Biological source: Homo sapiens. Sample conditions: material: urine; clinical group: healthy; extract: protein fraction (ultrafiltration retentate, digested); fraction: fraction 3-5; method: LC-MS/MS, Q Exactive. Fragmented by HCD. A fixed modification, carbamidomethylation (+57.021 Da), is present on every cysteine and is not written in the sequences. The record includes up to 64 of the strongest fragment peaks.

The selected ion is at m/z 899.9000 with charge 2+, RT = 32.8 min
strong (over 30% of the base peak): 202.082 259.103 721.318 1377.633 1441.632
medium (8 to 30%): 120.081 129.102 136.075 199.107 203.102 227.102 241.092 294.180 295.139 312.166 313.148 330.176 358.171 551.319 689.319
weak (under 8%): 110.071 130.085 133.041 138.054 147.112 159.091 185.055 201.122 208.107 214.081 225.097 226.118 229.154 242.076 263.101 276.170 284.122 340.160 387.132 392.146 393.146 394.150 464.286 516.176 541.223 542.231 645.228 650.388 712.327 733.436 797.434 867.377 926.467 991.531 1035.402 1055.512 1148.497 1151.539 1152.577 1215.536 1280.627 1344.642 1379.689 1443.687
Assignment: SNGVPECEEM[+15.9949]VSGLFK
ID confidence: 99%
Lower-ranked matches: -
Mods: oxidation on M10 | Elemental formula: C75H119N19O28S2 | From protein: Aminopeptidase N (ANPEP, P15144) | Residues: 762-777 | Protein's organism: Homo sapiens | Precursor neutral mass: 1797.785 Da | Order not shown by the fragments: S1-N2, P5-E6, E9-M10, G13-L14
Labelled peaks:
imm. F 120.08
y1-H2O 129.10
y1-NH3 130.09
imm. C(cam) 133.04
y1 147.11
b2-NH3 185.06
internal PE-CO 199.11
b2 202.08
internal PE 227.10
b3-H2O 241.09
b3-NH3 242.08
b3 259.10
y2-H2O 276.17
y2 294.18
a4 330.18
b4-H2O 340.16
b4 358.17
internal PEC 387.13
y4 464.29
internal PECE 516.18
y5 551.32
y6 650.39
y12-CH4SO^2 689.32
y12^2 721.32
y8 926.47
y9 1055.51
y10-CH4SO 1151.54
y10 1215.54
y12-CH4SO 1377.63
y12 1441.63